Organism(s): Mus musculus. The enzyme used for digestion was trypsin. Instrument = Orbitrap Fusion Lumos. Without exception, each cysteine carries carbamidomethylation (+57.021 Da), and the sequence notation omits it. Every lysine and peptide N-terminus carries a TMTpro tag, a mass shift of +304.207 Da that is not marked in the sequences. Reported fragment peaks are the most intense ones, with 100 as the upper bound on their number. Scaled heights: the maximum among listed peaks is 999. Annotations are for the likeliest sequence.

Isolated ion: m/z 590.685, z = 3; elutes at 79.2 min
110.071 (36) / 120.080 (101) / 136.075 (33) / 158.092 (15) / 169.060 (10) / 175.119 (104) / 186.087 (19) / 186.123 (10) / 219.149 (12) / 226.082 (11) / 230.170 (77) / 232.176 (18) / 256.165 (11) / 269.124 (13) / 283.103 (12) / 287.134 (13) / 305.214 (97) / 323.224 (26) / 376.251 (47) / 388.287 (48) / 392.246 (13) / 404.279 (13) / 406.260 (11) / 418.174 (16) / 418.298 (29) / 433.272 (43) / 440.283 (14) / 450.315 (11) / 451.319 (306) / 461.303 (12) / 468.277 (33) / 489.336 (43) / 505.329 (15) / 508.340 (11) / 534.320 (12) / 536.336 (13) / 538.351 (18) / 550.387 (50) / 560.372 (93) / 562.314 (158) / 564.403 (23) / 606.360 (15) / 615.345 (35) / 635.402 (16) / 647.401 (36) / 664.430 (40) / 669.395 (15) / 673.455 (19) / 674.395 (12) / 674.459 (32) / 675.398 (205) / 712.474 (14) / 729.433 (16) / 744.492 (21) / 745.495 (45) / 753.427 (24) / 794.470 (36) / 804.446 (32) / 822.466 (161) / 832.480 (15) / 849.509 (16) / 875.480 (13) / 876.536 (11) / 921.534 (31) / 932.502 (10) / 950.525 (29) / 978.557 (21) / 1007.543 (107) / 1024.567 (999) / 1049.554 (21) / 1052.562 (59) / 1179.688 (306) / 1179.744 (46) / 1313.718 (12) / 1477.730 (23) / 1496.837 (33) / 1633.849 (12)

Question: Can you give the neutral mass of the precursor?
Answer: Evaluating 3 × (m/z − 1.00728) gives 1769.033 Da.

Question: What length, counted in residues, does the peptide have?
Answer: Length: 10 residues.

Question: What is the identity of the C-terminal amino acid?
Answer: K, that is, lysine.

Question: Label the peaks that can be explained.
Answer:
120.080,F immonium
305.214,intact tag
433.272,b1
451.319,y1
534.320,a2
550.387,y2
562.314,b2
647.401,a3
664.430,y3
669.395,y9++
675.398,b3
794.470,a4
822.466,b4
832.480,y5-NH3
849.509,y5
921.534,b5
978.557,b6

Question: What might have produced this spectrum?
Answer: QELFVGQNVK
Confidence: confident

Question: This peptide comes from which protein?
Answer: Box C/D snoRNA protein 1 (Znhit6, Q3UFB2), residues 155 to 164.

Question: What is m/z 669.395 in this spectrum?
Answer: The m/z 669.395 peak is y9++, meaning the last 9 residues (ELFVGQNVK), charge 2+.

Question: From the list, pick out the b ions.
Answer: b1, b2, b3, b4, b5 and b6.